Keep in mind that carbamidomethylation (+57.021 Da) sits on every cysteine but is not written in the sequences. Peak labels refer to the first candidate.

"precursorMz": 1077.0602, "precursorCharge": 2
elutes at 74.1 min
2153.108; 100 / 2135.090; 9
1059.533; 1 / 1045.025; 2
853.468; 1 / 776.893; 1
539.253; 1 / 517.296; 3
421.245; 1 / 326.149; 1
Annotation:
y5 517.30
b8-H2O 853.47
prec 2153.11
Top hit: ELTITEIANEIGHSQPSVSK
Confidence in the match: 60%
Precursor neutral mass: 2152.106 Da

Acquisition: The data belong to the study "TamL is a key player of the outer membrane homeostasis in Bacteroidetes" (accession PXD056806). Origin (species): Flavobacterium johnsoniae. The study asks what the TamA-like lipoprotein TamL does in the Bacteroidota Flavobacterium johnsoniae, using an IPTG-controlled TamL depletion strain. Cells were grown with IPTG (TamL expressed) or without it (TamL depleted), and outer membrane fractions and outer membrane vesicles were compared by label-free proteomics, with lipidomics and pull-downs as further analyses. Sample details: medium: CYE medium. Enzymatic digestion was performed using trypsin. Spectra were acquired on timsTOF Pro.